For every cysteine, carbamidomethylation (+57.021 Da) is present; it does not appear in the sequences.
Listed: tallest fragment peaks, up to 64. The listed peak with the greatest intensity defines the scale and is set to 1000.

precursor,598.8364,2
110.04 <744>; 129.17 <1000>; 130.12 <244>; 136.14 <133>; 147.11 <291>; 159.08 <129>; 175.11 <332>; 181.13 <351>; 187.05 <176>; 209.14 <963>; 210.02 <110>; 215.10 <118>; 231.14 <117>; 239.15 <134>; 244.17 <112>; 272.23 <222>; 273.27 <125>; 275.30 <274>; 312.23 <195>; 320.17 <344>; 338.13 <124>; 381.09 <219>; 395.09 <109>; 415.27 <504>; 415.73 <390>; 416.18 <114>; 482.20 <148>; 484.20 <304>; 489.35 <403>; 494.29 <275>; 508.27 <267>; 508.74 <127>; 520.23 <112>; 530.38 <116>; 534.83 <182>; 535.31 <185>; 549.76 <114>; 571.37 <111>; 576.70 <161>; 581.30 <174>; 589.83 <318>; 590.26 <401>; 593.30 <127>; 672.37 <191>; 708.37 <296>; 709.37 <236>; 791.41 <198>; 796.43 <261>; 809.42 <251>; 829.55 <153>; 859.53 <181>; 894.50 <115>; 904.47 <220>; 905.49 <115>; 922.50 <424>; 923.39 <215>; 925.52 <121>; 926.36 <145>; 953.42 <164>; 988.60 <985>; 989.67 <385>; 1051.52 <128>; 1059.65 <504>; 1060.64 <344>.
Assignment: HAEGVVDTLKK, near certain, 99%
Elemental formula: C52H89N15O17
Calculated mass: 1195.6561 Da
Precursor error: +1.8 ppm
Cleavages seen: 10 of 10
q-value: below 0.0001
From protein: Succinate--CoA ligase (ADP-forming) (Nmar_1123, A9A4P1)
Location: 159-169
Species: Nitrosopumilus maritimus
Neutral mass: 1195.658 Da
Residues whose order the peaks leave open: none
Marked peaks: y1-H2O at 129.17, y1 at 147.11, a2 at 181.13, b2 at 209.14, y2 at 275.30, b3-H2O at 320.17, b3 at 338.13, b4 at 395.09, y4 at 489.35, b5 at 494.29, y10++ at 530.38, precursor-H2O++ at 590.26, b6 at 593.30, b7 at 708.37, b8-H2O at 791.41, b8 at 809.42, y8 at 859.53, a9 at 894.50, b9-H2O at 904.47, b9-H2O isotope at 905.49, b9 at 922.50, b9 isotope at 923.39, y9 at 988.60, y9 isotope at 989.67, y10 at 1059.65, y10 isotope at 1060.64

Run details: The sample is from Nitrosopumilus maritimus SCM1. The protein sample was treated with trypsin for digestion. For these measurements the instrument was Orbitrap Fusion. Low-resolution MS/MS; allow 0.5 m/z on fragment masses.